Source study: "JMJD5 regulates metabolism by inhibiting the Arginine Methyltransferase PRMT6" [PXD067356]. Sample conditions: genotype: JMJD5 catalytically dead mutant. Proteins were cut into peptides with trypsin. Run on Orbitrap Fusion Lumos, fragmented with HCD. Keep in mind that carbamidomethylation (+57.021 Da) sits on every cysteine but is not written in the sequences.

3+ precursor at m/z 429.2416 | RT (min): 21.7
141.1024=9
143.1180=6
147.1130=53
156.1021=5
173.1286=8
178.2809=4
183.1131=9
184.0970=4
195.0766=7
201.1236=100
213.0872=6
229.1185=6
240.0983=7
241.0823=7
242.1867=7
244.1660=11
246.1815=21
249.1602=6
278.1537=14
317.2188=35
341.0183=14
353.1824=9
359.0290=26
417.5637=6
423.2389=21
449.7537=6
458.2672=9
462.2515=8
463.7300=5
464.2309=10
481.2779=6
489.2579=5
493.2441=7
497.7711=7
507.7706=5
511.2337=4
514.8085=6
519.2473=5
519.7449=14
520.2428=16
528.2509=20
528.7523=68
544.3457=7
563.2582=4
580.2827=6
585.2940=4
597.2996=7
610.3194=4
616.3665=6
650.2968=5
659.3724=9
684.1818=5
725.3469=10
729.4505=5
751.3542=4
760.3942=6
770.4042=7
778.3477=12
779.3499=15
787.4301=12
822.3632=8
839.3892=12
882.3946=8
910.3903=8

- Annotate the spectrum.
  147.1130 y1 +K, 246.1815 y2 +V, 317.2188 y3 +A, 544.3457 y5 +NI, 659.3724 y6 +D, 787.4301 y7 +Q, 458.2672 y8^2 +K, 514.8085 y9^2 +L, 770.4042 y7-17, 449.7537 y8-17^2, 240.0983 b2-18, 241.0823 b2-17, 353.1824 b3-18, 481.2779 b4-18, 610.3194 b5-17, 725.3469 b6-17, 839.3892 b7-17, 423.2389 p-18^3

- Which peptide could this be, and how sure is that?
  - QELKQDNIAVK | 0.99

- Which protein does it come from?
  AP-3 complex subunit delta-1 (AP3D1, O14617, Homo sapiens), residues 45 to 55 (not unique: other genes encoding it, 1).

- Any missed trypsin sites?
  Missed after K4; count 1.

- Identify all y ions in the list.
  y1, y2, y3, y5, y6, y7, y8 and y9.

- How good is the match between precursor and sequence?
  That is an error of -0.6 ppm, since the calculated m/z is 429.2419.